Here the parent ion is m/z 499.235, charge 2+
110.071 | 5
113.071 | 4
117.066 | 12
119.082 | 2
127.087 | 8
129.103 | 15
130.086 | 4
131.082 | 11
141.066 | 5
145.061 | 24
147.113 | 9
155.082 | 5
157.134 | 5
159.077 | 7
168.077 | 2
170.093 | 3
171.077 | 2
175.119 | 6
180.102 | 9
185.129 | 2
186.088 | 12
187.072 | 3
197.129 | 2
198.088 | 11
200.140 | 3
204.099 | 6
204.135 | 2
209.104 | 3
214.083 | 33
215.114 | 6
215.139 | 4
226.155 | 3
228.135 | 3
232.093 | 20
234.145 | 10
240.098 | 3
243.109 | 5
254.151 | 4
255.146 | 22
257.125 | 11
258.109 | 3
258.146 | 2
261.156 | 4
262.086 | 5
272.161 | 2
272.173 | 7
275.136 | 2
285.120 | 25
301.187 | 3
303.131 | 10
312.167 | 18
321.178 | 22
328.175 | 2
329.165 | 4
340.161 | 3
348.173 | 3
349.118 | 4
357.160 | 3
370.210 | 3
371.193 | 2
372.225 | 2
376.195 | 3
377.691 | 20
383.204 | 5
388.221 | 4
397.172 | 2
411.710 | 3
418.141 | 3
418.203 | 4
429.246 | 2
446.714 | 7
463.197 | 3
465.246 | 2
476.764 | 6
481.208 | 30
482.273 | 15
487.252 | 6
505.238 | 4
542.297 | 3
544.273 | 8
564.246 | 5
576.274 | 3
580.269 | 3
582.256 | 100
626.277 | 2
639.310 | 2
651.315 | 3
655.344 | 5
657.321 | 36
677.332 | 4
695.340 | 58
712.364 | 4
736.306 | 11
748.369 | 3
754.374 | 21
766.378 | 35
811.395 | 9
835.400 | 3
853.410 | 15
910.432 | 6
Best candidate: SGSAITC[Carbamidomethyl]SSK [99%]
PTMs: carbamidomethylation on C7
Chemical formula: C38H68N12O17S
Theoretical neutral mass: 996.4546 Da
Explained intensity: 58%
Source protein: Phospholipase A2 (PLA2G1B, P04054)
Protein's organism: Homo sapiens
Neutral mass: 996.455 Da
Residues the ladder does not order: none
Assignments:
* 117.066 = a2
* 129.103 = y1-H2O
* 130.086 = y1-NH3
* 131.082 = SA-CO internal
* 141.066 = SA-H2O internal
* 145.061 = b2
* 147.113 = y1
* 157.134 = AI-CO internal
* 159.077 = SA internal
* 185.129 = AI internal
* 197.129 = IT-H2O internal
* 204.099 = a3
* 214.083 = b3-H2O
* 215.139 = IT internal
* 232.093 = b3
* 234.145 = y2
* 254.151 = SAI-H2O internal
* 262.086 = TC[Carbamidomethyl] internal
* 272.161 = SAI internal
* 275.136 = a4
* 285.120 = b4-H2O
* 303.131 = b4
* 321.178 = y3
* 348.173 = y6(2+)
* 349.118 = TC[Carbamidomethyl]S internal
* 418.203 = y8-H2O(2+)
* 446.714 = y9-H2O(2+)
* 463.197 = y4-H2O
* 481.208 = y4
* 564.246 = y5-H2O
* 582.256 = y5
* 677.332 = y6-H2O
* 695.340 = y6
* 748.369 = y7-H2O
* 766.378 = y7
* 835.400 = y8-H2O
* 853.410 = y8
* 910.432 = y9

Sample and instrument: The material is from Homo sapiens. Experimental condition: clinical group: histologically normal; time: adult; material: pancreas; extract: basic reversed-phase peptide fractionation; method: basic reversed-phase fractionation, LTQ Orbitrap Elite; fraction: 12. Ion dissociation was performed by HCD.